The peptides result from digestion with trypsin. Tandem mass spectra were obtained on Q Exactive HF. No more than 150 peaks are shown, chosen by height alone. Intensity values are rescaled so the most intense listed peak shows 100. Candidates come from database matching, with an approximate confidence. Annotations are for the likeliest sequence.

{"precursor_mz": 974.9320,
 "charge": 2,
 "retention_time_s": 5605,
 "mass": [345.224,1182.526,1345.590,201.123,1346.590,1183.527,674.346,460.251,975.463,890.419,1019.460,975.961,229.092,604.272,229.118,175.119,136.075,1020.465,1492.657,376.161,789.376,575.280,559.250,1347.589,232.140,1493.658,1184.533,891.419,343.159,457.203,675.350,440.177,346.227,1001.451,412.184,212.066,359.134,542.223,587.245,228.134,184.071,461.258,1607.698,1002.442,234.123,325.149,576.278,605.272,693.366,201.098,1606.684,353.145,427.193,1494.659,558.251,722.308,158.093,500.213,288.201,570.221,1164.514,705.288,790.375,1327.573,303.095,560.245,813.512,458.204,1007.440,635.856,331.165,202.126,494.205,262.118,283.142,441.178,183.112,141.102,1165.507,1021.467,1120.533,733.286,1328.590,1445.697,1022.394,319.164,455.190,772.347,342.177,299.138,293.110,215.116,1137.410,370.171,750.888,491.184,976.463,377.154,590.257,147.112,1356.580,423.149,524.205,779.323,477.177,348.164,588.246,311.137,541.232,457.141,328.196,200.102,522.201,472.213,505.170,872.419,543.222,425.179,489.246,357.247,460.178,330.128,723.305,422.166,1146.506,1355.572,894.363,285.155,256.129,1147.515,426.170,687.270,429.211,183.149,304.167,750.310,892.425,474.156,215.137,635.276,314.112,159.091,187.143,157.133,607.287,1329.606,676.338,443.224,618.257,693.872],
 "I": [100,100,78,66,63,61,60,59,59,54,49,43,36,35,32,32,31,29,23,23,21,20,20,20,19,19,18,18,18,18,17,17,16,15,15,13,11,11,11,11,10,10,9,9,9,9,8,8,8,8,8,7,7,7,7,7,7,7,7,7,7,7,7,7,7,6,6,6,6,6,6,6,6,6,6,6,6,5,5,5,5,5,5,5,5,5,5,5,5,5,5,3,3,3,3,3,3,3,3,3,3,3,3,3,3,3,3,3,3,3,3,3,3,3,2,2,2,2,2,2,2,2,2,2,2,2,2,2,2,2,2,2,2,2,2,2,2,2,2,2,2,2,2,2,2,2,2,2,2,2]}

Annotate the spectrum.
immonium Y (136.075), y(1)-NH3 (158.093), y(1) (175.119), int. NN-CO (201.098), a(2) (201.123), a(2) iso1 (202.126), y(2)-NH3 (215.116), int. LN (228.134), int. NN (229.092), b(2) (229.118), y(2) (232.140), int. NF-CO (234.123), int. NF (262.118), int. FY-CO (283.142), int. YE (293.110), int. FY (311.137), b(3)-H2O (325.149), y(3)-NH3 (328.196), int. DVD (330.128), int. LNN (342.177), b(3) (343.159), y(3) (345.224), y(3) iso1 (346.227), int. NNF (376.161), int. NFY (425.179), a(4) (429.211), b(4)-NH3 (440.177), b(4)-NH3 iso1 (441.178), y(4)-NH3 (443.224), b(4) (457.203), b(4) iso1 (458.204), y(4) (460.251), y(4) iso1 (461.258), int. LNNF (489.246), y(5)-NH3 (558.251), y(5) (575.280), a(5) (576.278), b(5)-NH3 (587.245), int. NFYY (588.246), b(5) (604.272), b(5) iso1 (605.272), y(6) (674.346), y(6) iso1 (675.350), b(6)-NH3 (750.310), y(7)-NH3 (772.347), y(7) (789.376), y(7) iso1 (790.375), y(8) (890.419), y(8) iso1 (891.419), y(8) iso2 (892.425), y(9)-H2O (1001.451), y(9)-NH3 (1002.442), y(9) (1019.460), y(9) iso1 (1020.465), y(9) iso2 (1021.467), y(10)-H2O (1164.514), y(10)-H2O iso1 (1165.507), y(10) (1182.526), y(10) iso1 (1183.527), y(10) iso2 (1184.533), y(11)-H2O (1327.573), y(11) (1345.590), y(11) iso1 (1346.590), y(11) iso2 (1347.589), b(11)-H2O (1356.580), y(12) (1492.657), y(12) iso1 (1493.658), y(12) iso2 (1494.659)

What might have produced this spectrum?
1. DLNNFYYETDVDDLGR, probability 99%